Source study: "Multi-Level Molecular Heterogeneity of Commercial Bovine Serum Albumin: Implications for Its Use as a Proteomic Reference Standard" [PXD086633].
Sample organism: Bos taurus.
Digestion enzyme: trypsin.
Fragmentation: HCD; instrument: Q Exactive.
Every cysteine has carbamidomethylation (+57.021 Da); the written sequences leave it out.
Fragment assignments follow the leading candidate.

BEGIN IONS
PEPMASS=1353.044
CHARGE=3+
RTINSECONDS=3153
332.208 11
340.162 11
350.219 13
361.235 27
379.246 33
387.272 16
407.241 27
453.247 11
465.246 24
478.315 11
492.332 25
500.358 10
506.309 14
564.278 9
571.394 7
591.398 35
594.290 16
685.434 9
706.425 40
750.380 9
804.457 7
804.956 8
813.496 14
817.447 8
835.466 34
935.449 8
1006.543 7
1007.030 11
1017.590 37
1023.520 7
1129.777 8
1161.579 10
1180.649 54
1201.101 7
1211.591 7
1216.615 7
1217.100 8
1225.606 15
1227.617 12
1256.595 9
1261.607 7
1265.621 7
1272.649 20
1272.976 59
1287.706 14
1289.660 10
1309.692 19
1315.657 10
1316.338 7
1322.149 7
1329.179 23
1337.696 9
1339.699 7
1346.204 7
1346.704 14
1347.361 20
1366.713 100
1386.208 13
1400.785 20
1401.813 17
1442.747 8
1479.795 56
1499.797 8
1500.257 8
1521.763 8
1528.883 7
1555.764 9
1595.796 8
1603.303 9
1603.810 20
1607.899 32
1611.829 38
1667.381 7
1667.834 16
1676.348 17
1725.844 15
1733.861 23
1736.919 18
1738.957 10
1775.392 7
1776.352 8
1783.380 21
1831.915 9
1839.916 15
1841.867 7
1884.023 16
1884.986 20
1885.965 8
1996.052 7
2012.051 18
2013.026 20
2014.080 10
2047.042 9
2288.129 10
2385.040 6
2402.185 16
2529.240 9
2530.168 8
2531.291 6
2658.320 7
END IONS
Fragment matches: 387.272: y3 +IVR | 500.358: y4 +L | 571.394: y5 +A | 685.434: y6 +N | 813.496: y7 +Q | 1017.590: y9 +GF | 1180.649: y10 +Y | 1309.692: y11 +E | 1366.713: y12 +G | 1479.795: y13 +L | 1607.899: y14 +K | 804.457: y14^2 | 1736.919: y15 +E | 1884.023: y16 +F | 2012.051: y17 +Q | 1006.543: y17^2 | 1201.101: y20^2 +NCD | 2529.240: y21 +Q | 1329.179: y22^2 +K | 1611.829: y27^2 | 1676.348: y28^2 +E | 1733.861: y29^2 +D | 1783.380: y30^2 +V | 1839.916: y31^2 +L | 1272.649: y32^3 +H | 379.246: b3 +LKH | 492.332: b4 +L | 591.398: b5 +V | 706.425: b6 +D | 835.466: b7 +E | 1287.706: b11 | 1400.785: b12 +I | 1528.883: b13 +K | 1023.520: b17^2 | 1225.606: b20^2 +QFE | 1289.660: b21^2 +K | 1346.204: b22^2 +L | 1256.595: y21-17^2 | 1603.303: y27-17^2 | 1667.834: y28-17^2 | 361.235: b3-18 | 817.447: b7-18 | 1216.615: b20-18^2 | 1217.100: b20-17^2 | 1337.696: b22-17^2 | 1347.361: p-17^3 | 340.162: int(PQN) | 350.219: int(HLV) | 453.247: int(PQNL) | 465.246: int(HLVD) | 478.315: int(KHLV) | 804.956: y14^2 M+1 | 1272.976: y32^3 M+1 | 1346.704: b22^2 M+1 | 1603.810: y27-17^2 M+1
Candidates: {"LKHLVDEPQNLIKQNCDQFEKLGEYGFQNALIVR": "firm"}
PTMs: only the fixed ones | Monoisotopic mass: 4056.0891 Da | Share of listed intensity explained: 71% | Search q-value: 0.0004 | Protein's organism: Bos taurus